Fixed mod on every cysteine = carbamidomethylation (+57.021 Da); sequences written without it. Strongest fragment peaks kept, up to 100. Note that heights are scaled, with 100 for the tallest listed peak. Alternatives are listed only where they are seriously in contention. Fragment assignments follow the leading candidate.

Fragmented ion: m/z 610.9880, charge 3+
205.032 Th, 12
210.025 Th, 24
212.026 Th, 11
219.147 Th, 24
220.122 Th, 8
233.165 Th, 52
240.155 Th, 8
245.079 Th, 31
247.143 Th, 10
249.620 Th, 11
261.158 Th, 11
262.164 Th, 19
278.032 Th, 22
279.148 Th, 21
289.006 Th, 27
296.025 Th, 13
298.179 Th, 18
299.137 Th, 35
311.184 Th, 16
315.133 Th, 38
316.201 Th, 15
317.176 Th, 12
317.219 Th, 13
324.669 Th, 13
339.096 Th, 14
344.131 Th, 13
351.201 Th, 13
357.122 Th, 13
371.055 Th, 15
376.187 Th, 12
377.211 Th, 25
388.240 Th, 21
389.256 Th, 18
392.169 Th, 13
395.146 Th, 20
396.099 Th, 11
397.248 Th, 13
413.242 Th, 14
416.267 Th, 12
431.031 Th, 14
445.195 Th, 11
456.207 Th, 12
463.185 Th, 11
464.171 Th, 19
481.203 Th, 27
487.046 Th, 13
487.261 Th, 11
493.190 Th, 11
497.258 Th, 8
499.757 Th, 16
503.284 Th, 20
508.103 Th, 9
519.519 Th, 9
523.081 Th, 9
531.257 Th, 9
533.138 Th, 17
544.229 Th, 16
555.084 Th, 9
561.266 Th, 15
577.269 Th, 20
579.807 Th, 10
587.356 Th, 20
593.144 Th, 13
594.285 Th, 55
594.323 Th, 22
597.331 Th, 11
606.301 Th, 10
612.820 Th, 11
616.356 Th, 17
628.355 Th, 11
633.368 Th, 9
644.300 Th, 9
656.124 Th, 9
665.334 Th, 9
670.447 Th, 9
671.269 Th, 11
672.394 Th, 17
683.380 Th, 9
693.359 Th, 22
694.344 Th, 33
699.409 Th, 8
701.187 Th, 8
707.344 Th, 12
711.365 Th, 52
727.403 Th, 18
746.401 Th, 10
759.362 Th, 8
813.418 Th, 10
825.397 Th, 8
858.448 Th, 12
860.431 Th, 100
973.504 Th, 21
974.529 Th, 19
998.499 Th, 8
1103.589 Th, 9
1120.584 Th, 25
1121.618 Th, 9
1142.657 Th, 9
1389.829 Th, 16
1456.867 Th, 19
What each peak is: 315.133 b3; 317.219 y3; 376.187 int. FID; 481.203 b5-H2O; 487.261 y9²⁺; 503.284 y5; 594.285 b6-H2O; 616.356 y6; 693.359 b7-H2O; 694.344 b7-NH3; 711.365 b7; 727.403 y7-H2O; 858.448 b8; 860.431 y8; 973.504 y9; 1120.584 y10
Call: ENAPSIVFIDEIDAIGK (0.90)
Chemical formula: C82H131N19O28
Theoretical neutral mass: 1829.9411 Da
Precursor error: +0.6 ppm
Share of listed intensity explained: 28%
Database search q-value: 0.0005
Protein's organism: Saccharomyces cerevisiae
Neutral mass: 1829.942 Da
Stretches of unproven order: E1-A3, P4-V7, D10-E11, D13-A14, I15-K17

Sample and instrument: Derived from Saccharomyces cerevisiae. Sample conditions: material: mitochondria. Cleavage enzyme: trypsin. Instrument of acquisition: impact II. Fragment peaks have been charge-reduced to 1+ wherever their charge could be determined.